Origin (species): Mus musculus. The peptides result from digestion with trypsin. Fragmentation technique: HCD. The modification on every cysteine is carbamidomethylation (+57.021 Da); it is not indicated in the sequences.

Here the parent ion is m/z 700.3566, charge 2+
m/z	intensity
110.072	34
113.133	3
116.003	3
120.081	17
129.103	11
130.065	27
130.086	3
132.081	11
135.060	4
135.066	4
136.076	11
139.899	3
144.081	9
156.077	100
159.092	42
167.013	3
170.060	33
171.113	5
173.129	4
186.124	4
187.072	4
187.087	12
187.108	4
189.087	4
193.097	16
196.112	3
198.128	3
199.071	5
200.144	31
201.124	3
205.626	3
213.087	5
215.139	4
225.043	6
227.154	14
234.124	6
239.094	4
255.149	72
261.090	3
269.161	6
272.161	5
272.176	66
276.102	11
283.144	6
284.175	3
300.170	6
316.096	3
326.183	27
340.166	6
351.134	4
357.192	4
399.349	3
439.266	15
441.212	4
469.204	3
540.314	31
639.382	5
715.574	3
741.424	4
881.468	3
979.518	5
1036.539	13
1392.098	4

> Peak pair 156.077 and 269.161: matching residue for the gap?
Observed difference: 113.084. Matching residue: leucine or isoleucine (L/I). Residue mass: 113.084.

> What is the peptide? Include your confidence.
{"WLGEM[+15.9949]QVTLGLH": "99%"}

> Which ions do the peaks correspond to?
110.072 = imm(H); 156.077 = y1; 159.092 = imm(W); 171.113 = internal LG; 173.129 = internal VT-CO; 187.072 = internal GE; 201.124 = internal VT; 215.139 = internal TL; 269.161 = y2; 272.161 = internal TLG; 272.176 = a2; 276.102 = internal M[+15.9949]Q; 300.170 = b2; 326.183 = y3; 357.192 = b3; 439.266 = y4; 540.314 = y5; 639.382 = y6; 979.518 = y9-CH4SO; 1036.539 = y10-CH4SO